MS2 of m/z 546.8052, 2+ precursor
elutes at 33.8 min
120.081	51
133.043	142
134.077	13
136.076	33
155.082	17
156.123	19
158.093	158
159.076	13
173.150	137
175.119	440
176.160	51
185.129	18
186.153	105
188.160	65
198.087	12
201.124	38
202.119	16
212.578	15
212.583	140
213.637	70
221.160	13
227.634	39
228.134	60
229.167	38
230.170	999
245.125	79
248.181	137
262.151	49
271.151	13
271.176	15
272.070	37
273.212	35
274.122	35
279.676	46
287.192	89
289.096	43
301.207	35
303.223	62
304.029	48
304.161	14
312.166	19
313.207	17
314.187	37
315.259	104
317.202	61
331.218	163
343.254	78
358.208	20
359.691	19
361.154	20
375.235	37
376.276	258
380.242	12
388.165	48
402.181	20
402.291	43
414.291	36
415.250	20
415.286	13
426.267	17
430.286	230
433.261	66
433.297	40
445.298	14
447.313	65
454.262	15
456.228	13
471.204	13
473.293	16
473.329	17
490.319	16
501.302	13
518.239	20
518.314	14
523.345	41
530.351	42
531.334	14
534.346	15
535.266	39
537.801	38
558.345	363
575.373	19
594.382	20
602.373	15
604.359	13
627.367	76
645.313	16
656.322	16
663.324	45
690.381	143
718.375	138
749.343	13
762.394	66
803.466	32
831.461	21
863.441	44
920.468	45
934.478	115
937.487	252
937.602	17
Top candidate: (+229.16)-TVQC(+57.02)LSR
P(correct): 99%
Modified residues: a TMT 6/10/11-plex tag on the N-terminus and carbamidomethylation on C4
Elemental formula: C42[13C]4H82N13[15N]O14S
Monoisotopic mass: 1091.5960 Da
Matched intensity: 52%
Cleavages seen: 6 of 6
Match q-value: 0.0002
Precursor neutral mass: 1091.596 Da
Stretches of unproven order: none
What each peak is: imm C(cam) 133.04, y_1-NH3 158.09, y_1 175.12, tag ion 230.17, y_2-NH3 245.13, y_2 262.15, a_1 303.22, b_1 331.22, y_3-NH3 358.21, internal C(+57.02)LS 361.15, y_3 375.24, internal VQC(+57.02) 388.17, internal QC(+57.02)L 402.18, a_2 402.29, b_2 430.29, y_4-NH3 518.24, a_3 530.35, y_4 535.27, parent-H2O 2+ 537.80, b_3 558.35, y_5-H2O 645.31, y_5 663.32, a_4 690.38, b_4 718.38, y_6 762.39, a_5 803.47, b_5 831.46

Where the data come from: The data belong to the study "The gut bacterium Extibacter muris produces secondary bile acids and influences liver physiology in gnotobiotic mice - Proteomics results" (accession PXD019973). The sample was sourced from Mus musculus. Recorded for this sample: material: liver. Digestion protease: trypsin. The instrument was Q Exactive HF.